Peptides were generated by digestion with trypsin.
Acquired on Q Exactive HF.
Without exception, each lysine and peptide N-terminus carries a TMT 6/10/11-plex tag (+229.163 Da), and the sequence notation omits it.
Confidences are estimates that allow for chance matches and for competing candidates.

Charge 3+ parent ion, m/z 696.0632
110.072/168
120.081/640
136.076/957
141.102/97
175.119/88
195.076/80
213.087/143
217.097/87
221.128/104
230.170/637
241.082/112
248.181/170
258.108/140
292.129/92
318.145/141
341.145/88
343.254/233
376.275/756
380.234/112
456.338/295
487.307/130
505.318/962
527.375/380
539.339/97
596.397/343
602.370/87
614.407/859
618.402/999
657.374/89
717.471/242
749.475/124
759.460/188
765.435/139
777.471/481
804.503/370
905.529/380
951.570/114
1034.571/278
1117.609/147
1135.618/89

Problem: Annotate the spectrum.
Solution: 376.28 y1 +K, 505.32 y2 +E, 618.40 y3 +I, 717.47 y4 +V, 804.50 y5 +S, 951.57 y6 +F, 343.25 b1 +L, 456.34 b2 +I, 527.38 b3 +A, 614.41 b4 +S, 777.47 b5 +Y, 905.53 b6 +Q, 1034.57 b7 +E, 1135.62 b8 +T, 487.31 y2-H2O, 596.40 b4-H2O, 759.46 b5-H2O, 1117.61 b8-H2O, 749.48 a5, 258.11 int. QE, 292.13 int. YQ, 120.08 imm F, 136.08 imm Y, 230.17 whole tag

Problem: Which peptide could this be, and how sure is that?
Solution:
  LIASYQETFSVIEK, 99%

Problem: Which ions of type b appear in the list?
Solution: b1, b2, b3, b4, b5, b6, b7 and b8.